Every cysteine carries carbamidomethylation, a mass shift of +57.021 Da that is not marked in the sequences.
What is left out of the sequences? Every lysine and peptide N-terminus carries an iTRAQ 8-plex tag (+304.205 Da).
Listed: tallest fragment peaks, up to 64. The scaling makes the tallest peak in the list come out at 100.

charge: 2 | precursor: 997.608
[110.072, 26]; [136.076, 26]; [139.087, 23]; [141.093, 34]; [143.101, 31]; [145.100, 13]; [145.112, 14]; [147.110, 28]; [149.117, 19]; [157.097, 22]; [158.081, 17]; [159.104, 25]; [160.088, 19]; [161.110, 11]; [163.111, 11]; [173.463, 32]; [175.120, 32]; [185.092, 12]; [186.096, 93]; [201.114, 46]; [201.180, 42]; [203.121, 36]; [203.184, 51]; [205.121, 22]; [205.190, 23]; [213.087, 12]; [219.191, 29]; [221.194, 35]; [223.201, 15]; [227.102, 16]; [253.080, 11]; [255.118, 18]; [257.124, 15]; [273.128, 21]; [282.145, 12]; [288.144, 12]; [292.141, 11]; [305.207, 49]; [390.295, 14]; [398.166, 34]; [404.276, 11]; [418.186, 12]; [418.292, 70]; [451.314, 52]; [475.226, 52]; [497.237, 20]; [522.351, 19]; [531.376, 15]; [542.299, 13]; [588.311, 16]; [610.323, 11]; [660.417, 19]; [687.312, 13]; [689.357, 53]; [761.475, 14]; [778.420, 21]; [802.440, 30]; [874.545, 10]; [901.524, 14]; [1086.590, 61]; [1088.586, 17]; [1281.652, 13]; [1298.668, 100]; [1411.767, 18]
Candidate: IIETLTQQLQAK
Confidence: 90%
Alternatives: n/a
PTMs: only the fixed ones; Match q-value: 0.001; Protein match: Prefoldin subunit 2 (PFDN2, A0A8D1XU91); Location: 100-111; Species: Sus scrofa; Neutral mass: 1993.201 Da
Matched peaks: y1 at 451.314 | y2 at 522.351 | b1 at 418.292 | b2 at 531.376 | b3 at 660.417 | b5 at 874.545 | a1 at 390.295 | cleaved tag at 305.207

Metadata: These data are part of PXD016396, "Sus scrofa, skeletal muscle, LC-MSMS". Source species: Sus scrofa domesticus. Sample conditions: run type: fraction series; strain: Duroc x Landrace x Large White crossbred; material: longissimus dorsi skeletal muscle; multiplexed diets: control (1.31% lysine), lysine deficiency (0.83% lysine), lysine rescue, pooled reference; fraction: 12. Enzyme used for proteolysis: trypsin. Acquisition details: instrument Orbitrap Fusion, fragmentation HCD.